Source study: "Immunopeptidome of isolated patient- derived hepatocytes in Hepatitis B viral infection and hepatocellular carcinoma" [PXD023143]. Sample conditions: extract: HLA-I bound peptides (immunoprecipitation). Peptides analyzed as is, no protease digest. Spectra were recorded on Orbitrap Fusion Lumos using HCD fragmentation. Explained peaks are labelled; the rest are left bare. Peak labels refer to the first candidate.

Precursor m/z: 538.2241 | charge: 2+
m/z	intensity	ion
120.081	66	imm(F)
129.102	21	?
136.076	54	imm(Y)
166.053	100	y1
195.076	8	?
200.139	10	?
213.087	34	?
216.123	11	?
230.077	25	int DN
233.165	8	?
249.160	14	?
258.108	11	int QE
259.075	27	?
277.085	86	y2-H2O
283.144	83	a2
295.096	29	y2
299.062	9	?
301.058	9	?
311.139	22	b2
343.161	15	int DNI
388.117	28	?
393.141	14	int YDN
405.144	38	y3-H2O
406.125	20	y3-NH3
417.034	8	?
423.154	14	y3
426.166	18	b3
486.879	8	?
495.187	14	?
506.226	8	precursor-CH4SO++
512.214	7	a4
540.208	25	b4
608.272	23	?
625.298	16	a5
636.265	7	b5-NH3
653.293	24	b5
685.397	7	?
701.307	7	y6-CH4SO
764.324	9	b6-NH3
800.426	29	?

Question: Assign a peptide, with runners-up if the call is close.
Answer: FYDNIQEM[+15.9949]
P(correct): 0.99

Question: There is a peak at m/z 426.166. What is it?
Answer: The identity of the m/z 426.166 peak is b3: the first 3 residues (FYD), charge 1+.

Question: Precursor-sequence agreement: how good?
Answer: Since the calculated m/z is 538.2237, the error works out to +0.8 ppm.

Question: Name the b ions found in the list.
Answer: b2, b3, b4 and b5.

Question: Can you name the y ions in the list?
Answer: y1, y2 and y3.